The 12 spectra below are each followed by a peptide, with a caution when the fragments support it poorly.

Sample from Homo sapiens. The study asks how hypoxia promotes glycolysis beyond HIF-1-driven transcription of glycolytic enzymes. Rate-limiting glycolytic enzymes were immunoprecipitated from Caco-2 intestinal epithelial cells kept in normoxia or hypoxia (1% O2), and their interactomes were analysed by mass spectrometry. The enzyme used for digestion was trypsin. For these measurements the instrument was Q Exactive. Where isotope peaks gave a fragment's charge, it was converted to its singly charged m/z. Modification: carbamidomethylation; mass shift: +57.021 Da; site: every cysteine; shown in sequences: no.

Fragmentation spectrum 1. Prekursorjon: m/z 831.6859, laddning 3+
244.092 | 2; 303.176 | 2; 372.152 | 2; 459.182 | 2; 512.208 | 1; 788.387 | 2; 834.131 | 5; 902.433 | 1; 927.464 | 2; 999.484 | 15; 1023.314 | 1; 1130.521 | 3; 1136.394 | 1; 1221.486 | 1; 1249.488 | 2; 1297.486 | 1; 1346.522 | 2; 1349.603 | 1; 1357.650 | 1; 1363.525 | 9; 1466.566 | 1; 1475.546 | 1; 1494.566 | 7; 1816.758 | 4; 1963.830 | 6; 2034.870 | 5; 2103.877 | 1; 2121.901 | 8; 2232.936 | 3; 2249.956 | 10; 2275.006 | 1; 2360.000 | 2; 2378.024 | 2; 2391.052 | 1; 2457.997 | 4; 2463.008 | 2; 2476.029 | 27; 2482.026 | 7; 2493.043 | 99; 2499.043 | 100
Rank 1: DQQSAFYEILNM[Oxidation]PNLNEEQR plus a calcium ion in place of two protons (+37.947 Da), site not determined (90%)
Taxon: Staphylococcus aureus
Ions assigned:
precursor 2493.043
y8 999.484
y18 2249.956
y17 2121.901
b12 1494.566
y15 1963.830
y16 2034.870
y14 1816.758
y18-NH3 2232.936
b3 372.152
y19-H2O 2360.000
b2 244.092
b4 459.182
y2 303.176
y19 2378.024
y6 788.387
y7 902.433
b5-H2O 512.208
y17-H2O 2103.877

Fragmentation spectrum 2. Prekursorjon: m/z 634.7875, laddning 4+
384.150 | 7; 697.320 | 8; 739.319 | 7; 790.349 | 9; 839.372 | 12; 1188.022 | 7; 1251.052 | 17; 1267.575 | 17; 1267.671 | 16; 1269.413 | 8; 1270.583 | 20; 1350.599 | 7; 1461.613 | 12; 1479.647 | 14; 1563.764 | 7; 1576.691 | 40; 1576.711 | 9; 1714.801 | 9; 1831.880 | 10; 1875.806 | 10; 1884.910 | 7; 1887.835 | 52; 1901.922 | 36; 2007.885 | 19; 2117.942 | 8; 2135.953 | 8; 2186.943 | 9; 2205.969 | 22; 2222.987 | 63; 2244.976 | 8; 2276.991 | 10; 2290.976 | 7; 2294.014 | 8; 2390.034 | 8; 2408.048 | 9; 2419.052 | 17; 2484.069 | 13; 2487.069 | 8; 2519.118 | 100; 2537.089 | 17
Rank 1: QGGASQSDKTPEELFHPLGADSQV, carrying a calcium ion in place of two protons (+37.947 Da) at an undetermined site (40%)
Ions assigned:
y20 2222.987
y14 1576.691
y20-NH3 2205.969
y18 2007.885
b23 2419.052
y13 1479.647
y15²⁺ 839.372
y13-H2O 1461.613
y21-NH3 2276.991
y23 2408.048
b21-NH3 2186.943
y19 2135.953
y23-H2O 2390.034
y19-H2O 2117.942
y21 2294.014
b5-NH3 384.150
b22 2290.976
y12 1350.599

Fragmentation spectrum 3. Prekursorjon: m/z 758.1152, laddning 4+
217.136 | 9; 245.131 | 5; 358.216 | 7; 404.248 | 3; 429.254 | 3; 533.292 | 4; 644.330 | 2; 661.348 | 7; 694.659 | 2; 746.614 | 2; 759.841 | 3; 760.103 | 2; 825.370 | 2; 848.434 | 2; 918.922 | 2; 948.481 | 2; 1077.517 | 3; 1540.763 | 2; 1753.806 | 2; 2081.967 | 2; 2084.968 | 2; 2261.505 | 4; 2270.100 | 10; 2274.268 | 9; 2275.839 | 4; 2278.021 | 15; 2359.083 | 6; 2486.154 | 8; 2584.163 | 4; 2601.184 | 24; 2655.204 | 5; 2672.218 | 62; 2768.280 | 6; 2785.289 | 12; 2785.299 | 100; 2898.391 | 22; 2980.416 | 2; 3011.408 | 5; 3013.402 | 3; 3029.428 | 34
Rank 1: MLLADQGQSWKEEVVTVETWQEGSLK plus a potassium ion in place of a proton (+37.956 Da), site not determined (40%)
Ions assigned:
y24 2785.299
y23 2672.218
precursor 3029.428
y22 2601.184
y25 2898.391
a2 217.136
y21 2486.154
y6 661.348
b3 358.216
y24-NH3 2768.280
b2 245.131
y23-NH3 2655.204
y5 533.292
y22-NH3 2584.163
y9 1077.517
y4 404.248
b4 429.254
b16-NH3²⁺ 918.922
y6-NH3 644.330
y8 948.481
b18 2081.967
y15-H2O 1753.806

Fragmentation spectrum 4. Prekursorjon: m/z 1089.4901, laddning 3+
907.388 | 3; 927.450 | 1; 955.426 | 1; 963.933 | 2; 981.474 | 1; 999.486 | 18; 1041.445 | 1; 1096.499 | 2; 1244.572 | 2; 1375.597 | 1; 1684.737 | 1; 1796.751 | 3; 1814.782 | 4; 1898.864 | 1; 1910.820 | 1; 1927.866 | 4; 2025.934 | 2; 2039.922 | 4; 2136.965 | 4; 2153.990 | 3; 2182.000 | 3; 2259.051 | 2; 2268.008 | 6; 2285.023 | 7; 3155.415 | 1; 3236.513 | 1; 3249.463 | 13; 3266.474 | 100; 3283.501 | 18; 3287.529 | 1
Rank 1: unknown

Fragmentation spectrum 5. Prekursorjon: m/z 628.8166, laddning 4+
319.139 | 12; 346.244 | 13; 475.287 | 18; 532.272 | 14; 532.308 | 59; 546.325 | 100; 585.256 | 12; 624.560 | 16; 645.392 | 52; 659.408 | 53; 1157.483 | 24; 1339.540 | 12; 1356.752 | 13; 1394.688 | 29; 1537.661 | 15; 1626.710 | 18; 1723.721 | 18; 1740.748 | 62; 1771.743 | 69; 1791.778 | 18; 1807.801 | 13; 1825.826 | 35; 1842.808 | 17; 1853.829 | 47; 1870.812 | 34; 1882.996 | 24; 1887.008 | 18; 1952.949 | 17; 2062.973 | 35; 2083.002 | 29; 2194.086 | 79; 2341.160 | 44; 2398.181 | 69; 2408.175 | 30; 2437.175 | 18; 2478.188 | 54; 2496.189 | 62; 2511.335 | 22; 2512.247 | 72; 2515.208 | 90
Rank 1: NGFIQSLKDDPSQSANLLAEAKK plus a potassium ion in place of a proton (+37.956 Da), site not determined (90%)
Taxon: Staphylococcus aureus
Ions assigned:
y5 546.325
y20 2194.086
precursor 2512.247
y22 2398.181
b16 1740.748
y6 659.408
b17 1853.829
y21 2341.160
b16-NH3 1723.721
y4 475.287
b15 1626.710
y18 1952.949
precursor-NH3⁴⁺ 624.560
b14-H2O 1537.661
y13 1356.752
y3 346.244
b3 319.139

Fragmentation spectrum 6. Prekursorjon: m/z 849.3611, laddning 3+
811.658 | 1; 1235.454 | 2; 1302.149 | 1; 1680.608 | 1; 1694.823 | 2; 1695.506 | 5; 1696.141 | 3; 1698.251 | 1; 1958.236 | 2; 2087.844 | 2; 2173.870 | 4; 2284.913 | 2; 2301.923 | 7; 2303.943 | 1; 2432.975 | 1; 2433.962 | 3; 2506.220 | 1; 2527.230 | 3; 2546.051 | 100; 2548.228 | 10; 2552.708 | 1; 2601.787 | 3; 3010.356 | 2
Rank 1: IMQSSSEVGYDAMAGDFVNMVEK + a potassium ion in place of a proton (+37.956 Da) (site open) (40%)
Ions assigned:
precursor 2546.051
y21 2301.923
y20 2173.870
y22+i 2433.962
y21-NH3 2284.913
b11 1235.454
y22 2432.975
b16 1680.608
y22³⁺ 811.658

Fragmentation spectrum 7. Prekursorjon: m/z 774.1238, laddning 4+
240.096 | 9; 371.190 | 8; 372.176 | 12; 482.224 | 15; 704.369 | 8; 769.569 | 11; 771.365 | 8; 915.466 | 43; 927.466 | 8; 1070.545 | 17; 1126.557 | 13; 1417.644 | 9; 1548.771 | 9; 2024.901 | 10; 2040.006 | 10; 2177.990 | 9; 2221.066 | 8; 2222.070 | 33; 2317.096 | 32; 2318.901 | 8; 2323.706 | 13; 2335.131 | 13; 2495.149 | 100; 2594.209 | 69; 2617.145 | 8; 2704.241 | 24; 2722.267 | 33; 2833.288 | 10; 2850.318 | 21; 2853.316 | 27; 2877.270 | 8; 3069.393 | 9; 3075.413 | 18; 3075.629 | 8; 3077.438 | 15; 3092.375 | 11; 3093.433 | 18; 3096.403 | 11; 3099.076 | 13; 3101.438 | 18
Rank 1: not identified

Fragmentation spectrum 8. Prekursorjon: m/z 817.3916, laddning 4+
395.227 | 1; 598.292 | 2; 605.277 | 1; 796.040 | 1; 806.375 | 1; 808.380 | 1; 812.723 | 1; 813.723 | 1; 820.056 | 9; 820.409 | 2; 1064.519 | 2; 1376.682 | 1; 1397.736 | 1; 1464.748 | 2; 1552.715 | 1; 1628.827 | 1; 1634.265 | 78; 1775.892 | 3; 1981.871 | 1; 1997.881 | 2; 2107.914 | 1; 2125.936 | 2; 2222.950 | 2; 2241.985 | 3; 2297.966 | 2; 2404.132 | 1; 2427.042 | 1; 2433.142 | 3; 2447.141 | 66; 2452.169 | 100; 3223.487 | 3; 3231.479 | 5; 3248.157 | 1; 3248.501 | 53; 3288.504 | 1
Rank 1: QQTQHAVEGDCDIHVLKQDGQFSVLFTK plus a potassium ion in place of a proton (+37.956 Da), site not determined (40%)
Ions assigned:
b17 1997.881
b19-H2O 2222.950
b18 2125.936
y3 395.227
b18-H2O 2107.914
y12 1397.736
b5-H2O 605.277

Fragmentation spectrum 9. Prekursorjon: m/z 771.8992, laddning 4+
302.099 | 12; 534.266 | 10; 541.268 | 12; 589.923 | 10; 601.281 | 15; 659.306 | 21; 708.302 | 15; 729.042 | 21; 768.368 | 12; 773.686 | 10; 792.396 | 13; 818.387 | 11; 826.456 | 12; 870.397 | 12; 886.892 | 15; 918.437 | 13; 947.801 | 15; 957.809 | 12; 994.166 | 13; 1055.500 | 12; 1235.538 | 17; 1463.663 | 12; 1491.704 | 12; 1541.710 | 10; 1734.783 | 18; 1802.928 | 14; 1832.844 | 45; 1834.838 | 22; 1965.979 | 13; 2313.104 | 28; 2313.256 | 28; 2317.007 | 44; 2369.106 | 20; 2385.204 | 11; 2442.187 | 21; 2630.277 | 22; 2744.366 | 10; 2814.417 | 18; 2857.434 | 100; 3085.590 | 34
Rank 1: none found

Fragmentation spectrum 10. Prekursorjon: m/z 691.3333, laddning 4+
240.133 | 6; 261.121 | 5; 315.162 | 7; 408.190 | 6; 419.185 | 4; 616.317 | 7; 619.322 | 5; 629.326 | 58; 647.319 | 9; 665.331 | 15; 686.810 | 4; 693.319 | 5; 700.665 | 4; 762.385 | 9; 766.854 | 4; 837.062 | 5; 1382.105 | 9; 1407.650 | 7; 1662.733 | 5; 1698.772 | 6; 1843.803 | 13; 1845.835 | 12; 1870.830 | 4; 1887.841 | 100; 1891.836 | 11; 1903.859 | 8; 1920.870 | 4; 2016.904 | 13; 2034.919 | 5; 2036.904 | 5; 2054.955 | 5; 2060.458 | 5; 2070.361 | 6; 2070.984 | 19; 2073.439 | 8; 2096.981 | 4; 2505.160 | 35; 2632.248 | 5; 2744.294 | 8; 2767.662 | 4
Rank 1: EKPYFPIPEEYTFIQNVPLEDR plus a potassium ion in place of a proton (+37.956 Da), site not determined (40%)
Ions assigned:
y15 1887.841
y5 629.326
y20 2505.160
b5 665.331
b16-H2O 2016.904
b5-H2O 647.319
b6 762.385
b15-NH3 1903.859
y5²⁺ 315.162
b2-H2O 240.133
int. PYF 408.190
b16 2034.919
int. PY 261.121
b13-NH3 1662.733
y15-NH3 1870.830
y3 419.185
b15 1920.870
b12²⁺ 766.854

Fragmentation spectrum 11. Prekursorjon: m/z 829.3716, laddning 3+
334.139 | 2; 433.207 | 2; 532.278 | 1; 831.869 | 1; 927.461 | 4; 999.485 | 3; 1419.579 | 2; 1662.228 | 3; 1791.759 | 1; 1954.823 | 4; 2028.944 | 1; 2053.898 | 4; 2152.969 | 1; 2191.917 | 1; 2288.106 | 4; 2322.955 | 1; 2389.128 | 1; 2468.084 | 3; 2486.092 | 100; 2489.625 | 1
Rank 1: GFEVVYMTEPIDEYCVQQLK plus a potassium ion in place of a proton (+37.956 Da), site not determined (40%)
Ions assigned:
precursor 2486.092
y15 1954.823
y16 2053.898
b4 433.207
b3 334.139
b12 1419.579
y14 1791.759
b19-NH3 2322.955
b5 532.278
y17 2152.969

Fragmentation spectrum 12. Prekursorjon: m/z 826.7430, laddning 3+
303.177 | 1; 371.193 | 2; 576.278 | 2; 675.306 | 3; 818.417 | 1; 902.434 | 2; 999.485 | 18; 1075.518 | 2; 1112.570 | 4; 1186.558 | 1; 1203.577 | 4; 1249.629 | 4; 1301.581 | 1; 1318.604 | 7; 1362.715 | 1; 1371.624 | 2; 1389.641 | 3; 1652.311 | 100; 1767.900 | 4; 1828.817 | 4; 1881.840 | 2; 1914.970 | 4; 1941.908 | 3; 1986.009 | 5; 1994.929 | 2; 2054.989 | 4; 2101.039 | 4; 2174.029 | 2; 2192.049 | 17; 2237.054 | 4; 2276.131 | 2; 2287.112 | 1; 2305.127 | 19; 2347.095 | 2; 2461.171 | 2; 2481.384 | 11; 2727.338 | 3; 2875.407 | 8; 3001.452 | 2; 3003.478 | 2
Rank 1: IQEIIEDLEAQVTLECAIPQK plus a potassium ion in place of a proton (+37.956 Da), site not determined (30%)
Ions assigned:
y19 2237.054
y16 1881.840
y20-H2O 2347.095
b3 371.193
y17 1994.929